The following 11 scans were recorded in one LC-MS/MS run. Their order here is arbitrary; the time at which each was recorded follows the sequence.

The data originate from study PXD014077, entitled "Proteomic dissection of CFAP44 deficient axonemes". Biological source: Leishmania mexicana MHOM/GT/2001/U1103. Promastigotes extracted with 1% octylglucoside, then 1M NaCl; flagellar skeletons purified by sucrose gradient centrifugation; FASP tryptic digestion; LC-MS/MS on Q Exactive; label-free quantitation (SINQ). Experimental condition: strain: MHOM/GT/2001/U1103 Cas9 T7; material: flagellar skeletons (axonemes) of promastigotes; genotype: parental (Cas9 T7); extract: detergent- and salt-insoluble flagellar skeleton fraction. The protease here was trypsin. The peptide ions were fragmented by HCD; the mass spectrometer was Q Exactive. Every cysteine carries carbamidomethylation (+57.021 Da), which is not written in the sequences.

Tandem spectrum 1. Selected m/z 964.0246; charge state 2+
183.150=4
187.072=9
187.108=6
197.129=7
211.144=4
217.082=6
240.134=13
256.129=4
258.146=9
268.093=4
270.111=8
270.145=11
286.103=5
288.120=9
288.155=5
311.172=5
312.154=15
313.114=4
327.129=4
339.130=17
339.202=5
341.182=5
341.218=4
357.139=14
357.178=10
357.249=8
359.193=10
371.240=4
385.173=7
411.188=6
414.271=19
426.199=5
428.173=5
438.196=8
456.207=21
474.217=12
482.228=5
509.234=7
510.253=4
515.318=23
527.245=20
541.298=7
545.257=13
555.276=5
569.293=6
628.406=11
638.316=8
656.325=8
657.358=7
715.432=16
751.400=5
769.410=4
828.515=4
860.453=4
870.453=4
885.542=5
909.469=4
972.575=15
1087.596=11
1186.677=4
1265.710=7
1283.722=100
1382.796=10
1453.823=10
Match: ADTSVAVPVDSGLSLTGPLK (0.99)
Ions assigned:
183.150  internal-PL-CO
187.072  b(2)
187.108  internal-SV
197.129  internal-VP
211.144  internal-PL
217.082  internal-DT
240.134  internal-SVA-H2O
256.129  internal-TGP
258.146  internal-SVA
270.111  b(3)-H2O
270.145  internal-TSV-H2O
288.120  b(3)
288.155  internal-TSV
312.154  internal-PVD
357.139  b(4)-H2O
357.249  y(3)
359.193  internal-TSVA
414.271  y(4)
456.207  b(5)-H2O
474.217  b(5)
515.318  y(5)
527.245  b(6)-H2O
545.257  b(6)
569.293  internal-PVDSGL
628.406  y(6)
715.432  y(7)
828.515  y(8)
885.542  y(9)
972.575  y(10)
1087.596  y(11)
1186.677  y(12)
1265.710  y(13)-H2O
1283.722  y(13)
1382.796  y(14)
1453.823  y(15)
RT (min): 61.7

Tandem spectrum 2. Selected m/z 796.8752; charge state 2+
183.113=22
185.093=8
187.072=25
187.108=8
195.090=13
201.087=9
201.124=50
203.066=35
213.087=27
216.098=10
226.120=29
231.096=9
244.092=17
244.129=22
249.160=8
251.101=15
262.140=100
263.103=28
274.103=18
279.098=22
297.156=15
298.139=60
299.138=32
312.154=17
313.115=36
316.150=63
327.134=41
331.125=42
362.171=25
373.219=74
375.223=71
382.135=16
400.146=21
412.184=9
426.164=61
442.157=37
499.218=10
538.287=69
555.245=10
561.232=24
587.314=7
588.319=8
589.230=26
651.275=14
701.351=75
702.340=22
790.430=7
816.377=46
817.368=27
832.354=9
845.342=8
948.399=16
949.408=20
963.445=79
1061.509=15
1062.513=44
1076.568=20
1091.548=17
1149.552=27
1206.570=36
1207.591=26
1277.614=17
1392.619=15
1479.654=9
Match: ISDAGSVFDYYIDK (0.99)
Ions assigned:
183.113  b(2)-H2O
187.072  internal-DA
187.108  internal-SV
201.124  b(2)
203.066  internal-SD
216.098  internal-AGS
244.092  internal-DAG
244.129  y(2)-H2O
251.101  internal-DY-CO
262.140  y(2)
263.103  internal-FD
274.103  internal-SDA
279.098  internal-DY
298.139  b(3)-H2O
299.138  internal-YY-CO
316.150  b(3)
327.134  internal-YY
331.125  internal-SDAG
362.171  internal-VFD
375.223  y(3)
426.164  internal-FDY
442.157  internal-DYY
538.287  y(4)
555.245  internal-DYYI
589.230  internal-FDYY
701.351  y(5)
816.377  y(6)
963.445  y(7)
1062.513  y(8)
1149.552  y(9)
1206.570  y(10)
1277.614  y(11)
1392.619  y(12)
1479.654  y(13)
Likely interfering peptide: ETVAELMDDVDPTR/2 at m/z 795.87, with b(2) 231.096, y(3) 373.219, y(5) 587.314, y(6) 702.340, y(7) 817.368
RT (min): 60.9

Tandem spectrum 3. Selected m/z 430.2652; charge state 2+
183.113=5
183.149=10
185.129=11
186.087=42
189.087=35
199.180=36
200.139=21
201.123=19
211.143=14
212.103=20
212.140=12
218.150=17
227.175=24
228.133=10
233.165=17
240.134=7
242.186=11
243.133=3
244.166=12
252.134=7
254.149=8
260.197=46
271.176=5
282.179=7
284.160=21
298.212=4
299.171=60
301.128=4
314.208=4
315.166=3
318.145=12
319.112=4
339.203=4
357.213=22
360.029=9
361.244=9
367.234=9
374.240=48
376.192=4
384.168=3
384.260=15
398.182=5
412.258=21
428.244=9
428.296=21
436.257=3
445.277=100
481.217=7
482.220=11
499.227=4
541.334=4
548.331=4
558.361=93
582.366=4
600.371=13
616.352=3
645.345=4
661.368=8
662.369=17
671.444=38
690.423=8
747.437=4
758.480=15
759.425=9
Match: TSLIANLK (0.99)
Ions assigned:
183.113  internal-SL-H2O
185.129  internal-IA
186.087  internal-AN
189.087  b(2)
199.180  internal-LI-CO
200.139  internal-NL-CO
201.123  internal-SL
227.175  internal-LI
228.133  internal-NL
242.186  y(2)-H2O
260.197  y(2)
284.160  b(3)-H2O
298.212  internal-LIA
299.171  internal-IAN
314.208  internal-SLI
357.213  y(3)-NH3
374.240  y(3)
412.258  internal-LIAN
445.277  y(4)
541.334  y(5)-NH3
558.361  y(5)
671.444  y(6)
758.480  y(7)
RT (min): 40.8

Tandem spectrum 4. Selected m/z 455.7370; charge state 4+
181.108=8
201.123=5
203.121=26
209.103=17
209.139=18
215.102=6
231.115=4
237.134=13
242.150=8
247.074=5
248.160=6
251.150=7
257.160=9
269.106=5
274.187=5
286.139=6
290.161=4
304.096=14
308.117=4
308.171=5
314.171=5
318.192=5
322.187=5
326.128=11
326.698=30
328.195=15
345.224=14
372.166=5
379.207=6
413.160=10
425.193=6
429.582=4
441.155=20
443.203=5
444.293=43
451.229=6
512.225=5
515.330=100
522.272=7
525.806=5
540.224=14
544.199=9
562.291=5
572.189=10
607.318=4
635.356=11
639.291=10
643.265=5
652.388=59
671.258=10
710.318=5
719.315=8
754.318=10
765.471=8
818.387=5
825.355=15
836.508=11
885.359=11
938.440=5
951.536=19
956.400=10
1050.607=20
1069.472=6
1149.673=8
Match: VMDGMHVVDAIHAVAVR (0.99)
Ions assigned:
181.108  internal-HA-CO
203.121  a(2)
209.103  internal-HA
209.139  internal-HV-CO
215.102  internal-VD
231.115  b(2)
237.134  internal-HV
242.150  internal-AVA
247.074  internal-MD
251.150  internal-IH
257.160  y(2)-NH3
269.106  internal-MH
274.187  y(2)
286.139  internal-VDA
304.096  internal-MDG
308.171  internal-HAV
314.171  internal-VVD
322.187  internal-AIH
326.128  internal-GMH
326.698  y(6)²⁺
328.195  y(3)-NH3
345.224  y(3)
379.207  internal-HAVA
425.193  internal-GMHV
429.582  y(12)³⁺
441.155  internal-DGMH
444.293  y(4)
451.229  internal-HVVD
515.330  y(5)
525.806  y(10)²⁺
607.318  precursor³⁺
635.356  y(6)-NH3
643.265  a(6)
652.388  y(6)
671.258  b(6)
765.471  y(7)
836.508  y(8)
951.536  y(9)
1050.607  y(10)
1149.673  y(11)
RT (min): 55.4

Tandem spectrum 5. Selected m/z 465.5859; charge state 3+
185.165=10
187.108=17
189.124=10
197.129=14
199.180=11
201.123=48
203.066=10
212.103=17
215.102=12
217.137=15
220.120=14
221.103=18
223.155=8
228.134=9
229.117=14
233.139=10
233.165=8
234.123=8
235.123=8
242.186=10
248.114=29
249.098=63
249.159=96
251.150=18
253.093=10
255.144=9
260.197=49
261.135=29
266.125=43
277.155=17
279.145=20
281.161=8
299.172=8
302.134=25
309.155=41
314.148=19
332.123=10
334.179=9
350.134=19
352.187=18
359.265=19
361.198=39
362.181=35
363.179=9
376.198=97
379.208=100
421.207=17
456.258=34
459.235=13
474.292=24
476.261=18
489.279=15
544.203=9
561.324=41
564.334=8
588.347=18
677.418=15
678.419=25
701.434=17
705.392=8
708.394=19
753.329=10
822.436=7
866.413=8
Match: QHLPPNFSDVLK (0.99)
Ions assigned:
242.186  y(2)-H2O
248.114  b(2)-H2O
249.098  b(2)-NH3
260.197  y(2)
266.125  b(2)
302.134  internal-SDV
309.155  internal-PPN
332.123  internal-FSD-H2O
350.134  internal-FSD
359.265  y(3)
361.198  b(3)-H2O
362.181  b(3)-NH3
379.208  b(3)
459.235  b(4)-NH3
474.292  y(4)
476.261  b(4)
561.324  y(5)
708.394  y(6)
822.436  y(7)
RT (min): 48.0

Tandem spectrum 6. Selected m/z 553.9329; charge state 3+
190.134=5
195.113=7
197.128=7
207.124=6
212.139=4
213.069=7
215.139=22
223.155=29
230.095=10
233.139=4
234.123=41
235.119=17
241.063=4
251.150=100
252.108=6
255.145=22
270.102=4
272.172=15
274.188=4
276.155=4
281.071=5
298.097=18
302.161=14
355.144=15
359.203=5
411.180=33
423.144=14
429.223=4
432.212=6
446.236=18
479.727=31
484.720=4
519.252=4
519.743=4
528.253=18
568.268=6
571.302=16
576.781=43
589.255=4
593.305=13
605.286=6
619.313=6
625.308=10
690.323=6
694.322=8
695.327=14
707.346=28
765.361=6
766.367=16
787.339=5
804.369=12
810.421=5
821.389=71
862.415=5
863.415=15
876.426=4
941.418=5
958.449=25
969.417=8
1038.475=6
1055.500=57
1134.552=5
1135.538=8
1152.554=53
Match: LHCPPPHNNFSSPR (0.99)
Ions assigned:
195.113  internal-PP
207.124  internal-PH-CO
223.155  a(2)
233.139  b(2)-H2O
235.119  internal-PH
251.150  b(2)
252.108  internal-HN
255.145  y(2)-NH3
270.102  internal-HC-CO
272.172  y(2)
298.097  internal-HC
355.144  internal-CPP
359.203  y(3)
411.180  b(3)
429.223  internal-PPPH
446.236  y(4)
479.727  y(8)²⁺
519.252  y(9)-H2O²⁺
519.743  y(9)-NH3²⁺
528.253  y(9)²⁺
568.268  y(10)-NH3²⁺
576.781  y(10)²⁺
593.305  y(5)
605.286  b(5)
625.308  y(11)²⁺
690.323  y(6)-NH3
707.346  y(6)
804.369  y(7)-NH3
821.389  y(7)
941.418  y(8)-NH3
958.449  y(8)
1038.475  y(9)-NH3
1055.500  y(9)
1134.552  y(10)-H2O
1152.554  y(10)
RT (min): 18.8

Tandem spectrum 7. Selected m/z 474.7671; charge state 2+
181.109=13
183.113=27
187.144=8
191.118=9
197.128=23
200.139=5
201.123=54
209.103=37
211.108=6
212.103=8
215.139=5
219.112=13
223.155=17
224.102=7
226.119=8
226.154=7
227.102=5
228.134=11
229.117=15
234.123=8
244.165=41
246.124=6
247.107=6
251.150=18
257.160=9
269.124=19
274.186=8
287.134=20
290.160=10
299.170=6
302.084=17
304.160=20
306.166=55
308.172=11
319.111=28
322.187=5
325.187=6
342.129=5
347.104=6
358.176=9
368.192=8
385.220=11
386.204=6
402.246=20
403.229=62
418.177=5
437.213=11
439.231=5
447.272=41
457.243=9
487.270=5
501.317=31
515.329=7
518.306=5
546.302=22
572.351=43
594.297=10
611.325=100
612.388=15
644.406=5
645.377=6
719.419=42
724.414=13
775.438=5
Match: [Gln->pyro-Glu]-QLLHAVER (0.90)
Ions assigned:
197.128  a(2)
287.134  y(2)-NH3
304.160  y(2)
306.166  y(5)²⁺
308.172  internal-HAV
322.187  internal-LHA
385.220  y(3)-H2O
386.204  y(3)-NH3
403.229  y(3)
437.213  internal-HAVE
457.243  y(4)-NH3
518.306  a(5)
546.302  b(5)
594.297  y(5)-NH3
611.325  y(5)
645.377  b(6)
724.414  y(6)
RT (min): 40.5

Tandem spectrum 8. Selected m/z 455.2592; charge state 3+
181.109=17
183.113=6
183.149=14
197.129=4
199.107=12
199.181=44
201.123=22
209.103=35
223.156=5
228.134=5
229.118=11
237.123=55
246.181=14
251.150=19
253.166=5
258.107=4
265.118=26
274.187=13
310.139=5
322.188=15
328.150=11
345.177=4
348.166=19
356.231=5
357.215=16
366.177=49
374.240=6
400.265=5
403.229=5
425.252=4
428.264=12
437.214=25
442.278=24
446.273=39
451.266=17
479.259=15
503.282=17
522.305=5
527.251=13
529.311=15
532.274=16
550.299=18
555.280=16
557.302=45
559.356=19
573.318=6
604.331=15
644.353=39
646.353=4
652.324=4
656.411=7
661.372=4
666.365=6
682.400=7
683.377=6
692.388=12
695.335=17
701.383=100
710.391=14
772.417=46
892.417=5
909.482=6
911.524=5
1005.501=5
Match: IIDLHAPTEQVK (0.99)
Ions assigned:
199.181  a(2)
246.181  y(2)
310.139  internal-PTE-H2O
322.188  internal-LHA
328.150  internal-PTE
356.231  y(3)-H2O
357.215  y(3)-NH3
366.177  internal-DLH
374.240  y(3)
437.214  internal-DLHA
479.259  internal-IDLH
503.282  y(4)
555.280  internal-PTEQV
604.331  y(5)
683.377  y(6)-H2O
701.383  y(6)
772.417  y(7)
909.482  y(8)
Likely interfering peptide: RISAEIYEEVR/3 at m/z 455.58, with y(2) 274.187, y(3) 403.229, b(4) 428.264, y(4) 532.274, b(5) 557.302, y(5) 695.335
RT (min): 37.5

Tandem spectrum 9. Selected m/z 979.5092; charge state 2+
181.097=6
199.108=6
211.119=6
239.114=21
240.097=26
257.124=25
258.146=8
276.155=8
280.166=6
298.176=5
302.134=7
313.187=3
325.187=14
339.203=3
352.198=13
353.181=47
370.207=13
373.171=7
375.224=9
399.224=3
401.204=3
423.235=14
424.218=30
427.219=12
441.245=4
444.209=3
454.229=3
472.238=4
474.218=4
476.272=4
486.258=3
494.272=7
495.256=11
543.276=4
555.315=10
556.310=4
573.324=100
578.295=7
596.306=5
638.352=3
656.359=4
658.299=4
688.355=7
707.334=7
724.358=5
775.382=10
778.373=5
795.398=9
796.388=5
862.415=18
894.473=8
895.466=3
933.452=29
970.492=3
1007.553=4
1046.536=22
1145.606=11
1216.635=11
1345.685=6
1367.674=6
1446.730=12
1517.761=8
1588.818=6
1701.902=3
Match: QQLAATEAVIASSDPTVEK (0.99)
Ions assigned:
181.097  internal-PT-H2O
199.108  internal-PT
239.114  b(2)-H2O
240.097  b(2)-NH3
257.124  b(2)
258.146  y(2)-H2O
276.155  y(2)
280.166  internal-PTV-H2O
298.176  internal-PTV
302.134  internal-ATE
313.187  internal-QLA
352.198  b(3)-H2O
353.181  b(3)-NH3
370.207  b(3)
373.171  internal-AATE
375.224  y(3)
401.204  internal-TEAV
423.235  b(4)-H2O
424.218  b(4)-NH3
427.219  internal-PTVE
441.245  b(4)
476.272  y(4)
494.272  b(5)-H2O
495.256  b(5)-NH3
555.315  y(5)-H2O
573.324  y(5)
596.306  b(6)-NH3
688.355  y(6)
724.358  b(7)-H2O
775.382  y(7)
795.398  b(8)-H2O
796.388  b(8)-NH3
862.415  y(8)
894.473  b(9)-H2O
933.452  y(9)
1007.553  b(10)-H2O
1046.536  y(10)
1145.606  y(11)
1216.635  y(12)
1345.685  y(13)
1367.674  b(14)-H2O
1446.730  y(14)
1517.761  y(15)
1588.818  y(16)
1701.902  y(17)
RT (min): 45.7

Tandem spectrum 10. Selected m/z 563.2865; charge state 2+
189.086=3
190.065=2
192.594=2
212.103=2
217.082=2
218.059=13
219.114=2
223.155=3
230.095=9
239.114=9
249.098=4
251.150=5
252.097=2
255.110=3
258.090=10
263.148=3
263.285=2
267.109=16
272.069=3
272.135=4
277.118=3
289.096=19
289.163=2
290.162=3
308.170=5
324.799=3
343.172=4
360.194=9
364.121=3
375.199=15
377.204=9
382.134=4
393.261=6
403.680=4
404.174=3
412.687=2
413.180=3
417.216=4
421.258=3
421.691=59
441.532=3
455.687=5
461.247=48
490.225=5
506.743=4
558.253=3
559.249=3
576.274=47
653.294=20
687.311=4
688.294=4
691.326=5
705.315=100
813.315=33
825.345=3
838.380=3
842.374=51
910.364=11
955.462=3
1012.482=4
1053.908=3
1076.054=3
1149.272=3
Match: LGIHEDTANR (0.99)
Ions assigned:
223.155  internal-IH-CO
239.114  internal-HE-CO
249.098  internal-HE-H2O
251.150  internal-IH
267.109  internal-HE
272.135  y(2)-NH3
289.163  y(2)
308.170  internal-GIH
343.172  y(3)-NH3
382.134  internal-HED
393.261  a(4)
412.687  y(7)-H2O²⁺
413.180  y(7)-NH3²⁺
421.258  b(4)
421.691  y(7)²⁺
461.247  y(4)
506.743  y(9)²⁺
559.249  y(5)-NH3
576.274  y(5)
687.311  y(6)-H2O
688.294  y(6)-NH3
705.315  y(6)
825.345  y(7)-NH3
842.374  y(7)
955.462  y(8)
1012.482  y(9)
Likely interfering peptide: ESPCYDAER/2 at m/z 563.73, with b(2) 217.082, y(3) 375.199, y(4) 490.225, y(5) 653.294, y(6) 813.315
RT (min): 18.6

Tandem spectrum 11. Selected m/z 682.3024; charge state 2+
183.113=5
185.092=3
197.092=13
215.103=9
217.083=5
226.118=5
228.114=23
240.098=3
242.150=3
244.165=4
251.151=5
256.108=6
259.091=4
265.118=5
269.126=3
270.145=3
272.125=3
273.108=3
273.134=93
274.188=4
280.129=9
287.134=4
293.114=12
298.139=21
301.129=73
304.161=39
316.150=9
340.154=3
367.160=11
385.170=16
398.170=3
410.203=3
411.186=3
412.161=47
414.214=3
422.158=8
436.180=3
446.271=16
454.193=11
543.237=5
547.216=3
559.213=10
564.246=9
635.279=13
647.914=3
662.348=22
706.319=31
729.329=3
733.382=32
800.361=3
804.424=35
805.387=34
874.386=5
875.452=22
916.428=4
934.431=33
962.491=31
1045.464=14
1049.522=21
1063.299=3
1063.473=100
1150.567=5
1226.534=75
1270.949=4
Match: HYEEVAAMEER (0.99)
Ions assigned:
242.150  internal-VAA
259.091  internal-EE
265.118  internal-YE-CO
273.134  a(2)
287.134  y(2)-NH3
293.114  internal-YE
301.129  b(2)
304.161  y(2)
412.161  b(3)-H2O
422.158  internal-YEE
547.216  y(4)-NH3
559.213  b(4)
564.246  y(4)
635.279  y(5)
706.319  y(6)
800.361  b(7)
805.387  y(7)
916.428  y(8)-H2O
934.431  y(8)
1045.464  y(9)-H2O
1063.473  y(9)
1226.534  y(10)
RT (min): 26.5